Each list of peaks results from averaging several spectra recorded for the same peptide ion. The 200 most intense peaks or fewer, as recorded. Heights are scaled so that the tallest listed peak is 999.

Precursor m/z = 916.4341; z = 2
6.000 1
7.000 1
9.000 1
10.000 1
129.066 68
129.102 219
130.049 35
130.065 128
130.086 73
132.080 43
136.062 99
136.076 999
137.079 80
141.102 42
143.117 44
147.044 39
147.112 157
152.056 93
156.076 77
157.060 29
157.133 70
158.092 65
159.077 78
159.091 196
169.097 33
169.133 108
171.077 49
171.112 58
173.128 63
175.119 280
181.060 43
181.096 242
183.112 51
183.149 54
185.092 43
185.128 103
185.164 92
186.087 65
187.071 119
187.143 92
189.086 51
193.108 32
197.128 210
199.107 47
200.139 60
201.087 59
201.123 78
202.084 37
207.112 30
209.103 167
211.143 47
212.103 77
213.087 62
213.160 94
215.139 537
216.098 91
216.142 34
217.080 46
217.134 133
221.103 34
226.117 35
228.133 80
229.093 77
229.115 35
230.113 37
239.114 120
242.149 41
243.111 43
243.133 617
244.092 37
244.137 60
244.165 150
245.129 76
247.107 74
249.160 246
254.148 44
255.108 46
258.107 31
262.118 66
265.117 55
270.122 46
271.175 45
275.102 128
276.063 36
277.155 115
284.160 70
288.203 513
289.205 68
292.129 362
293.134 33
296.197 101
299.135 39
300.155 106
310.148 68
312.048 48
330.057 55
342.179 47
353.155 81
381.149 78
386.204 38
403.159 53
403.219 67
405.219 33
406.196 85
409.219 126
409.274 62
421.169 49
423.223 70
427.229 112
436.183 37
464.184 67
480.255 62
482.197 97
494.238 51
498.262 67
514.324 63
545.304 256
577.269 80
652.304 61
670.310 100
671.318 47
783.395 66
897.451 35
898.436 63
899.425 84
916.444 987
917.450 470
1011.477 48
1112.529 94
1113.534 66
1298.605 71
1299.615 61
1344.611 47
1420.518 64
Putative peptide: LEYQWTNNIGDAHTIG (high)
Chemical formula: C81H118N22O27
Intensity explained: 29%
Bonds covered: 10 of 15
Protein's organism: Escherichia coli
Stretches of unproven order: L1-E2, G10-D11, H13-G16
Assignments: 136.076 is imm Y, 243.133 is b2, 215.139 is a2, 159.091 is imm W, 409.219 is y4-H2O, 427.229 is y4, 670.310 is y7, 1112.529 is y11, 406.196 is b3, 137.079 is imm Y iso1, 381.149 is int(GDAH), 1298.605 is y12, 310.148 is int(AHT), 498.262 is y5, 783.395 is y8, 1113.534 is y11 iso1, 480.255 is y5-H2O, 652.304 is y7-H2O, 1299.615 is y12 iso1, 244.137 is b2 iso1, 171.112 is y2-H2O, 403.159 is int(EYQ-H2O), 421.169 is int(EYQ), 1011.477 is y10, 342.179 is int(NNI), 671.318 is y7 iso1, 244.092 is int(GDA), 897.451 is y9, 216.142 is a2 iso1

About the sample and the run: In terms of species, the sample is from Escherichia coli. How were the ions fragmented? By HCD.